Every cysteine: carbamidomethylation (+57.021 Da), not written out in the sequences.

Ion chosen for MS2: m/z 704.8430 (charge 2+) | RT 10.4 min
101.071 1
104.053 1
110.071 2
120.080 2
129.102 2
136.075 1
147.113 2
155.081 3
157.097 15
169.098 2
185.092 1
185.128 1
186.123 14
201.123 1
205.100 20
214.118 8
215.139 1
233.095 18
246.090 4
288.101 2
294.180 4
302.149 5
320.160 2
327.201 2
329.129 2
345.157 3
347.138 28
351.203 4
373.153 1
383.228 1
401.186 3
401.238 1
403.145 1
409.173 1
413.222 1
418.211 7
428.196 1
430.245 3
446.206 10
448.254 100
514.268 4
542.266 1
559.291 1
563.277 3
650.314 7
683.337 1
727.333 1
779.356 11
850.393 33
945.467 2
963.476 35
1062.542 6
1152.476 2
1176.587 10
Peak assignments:
y4+	448.25
y9+	963.48
y8+	850.39
b3+	347.14
a2+	205.10
b2+	233.10
int(NV-CO)	186.12
y7+	779.36
y11+	1176.59
b4+	446.21
int(NV)	214.12
a4+	418.21
y6+	650.31
y10+	1062.54
int(PGF)	302.15
int(MN)	246.09
y2+	294.18
y3+	351.20
int(MNV)	345.16
y5+	563.28
int(PG)	155.08
y4-H2O+	430.25
int(NVL)	327.20
y1+	147.11
y1-H2O+	129.10
imm. F	120.08
y9-H2O+	945.47
b3-H2O+	329.13
imm. M	104.05
b5-NH3+	542.27
int(AESD)	403.15
int(LA)	185.13
b5+	559.29
b4-H2O+	428.20
ID: TMNVLAESDPGFK (99%)
PTMs: none
Molecular formula: C61H97N15O21S
Calculated mass: 1407.6704 Da
Mass error: +0.7 ppm
Intensity explained: 89%
Backbone bonds with an ion: 11 of 12
Order not fixed by the main ion series: T1-M2

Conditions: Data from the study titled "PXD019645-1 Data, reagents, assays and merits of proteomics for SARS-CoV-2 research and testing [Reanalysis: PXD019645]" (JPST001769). The proteins were cleaved with trypsin. Instrument = Orbitrap Fusion Lumos.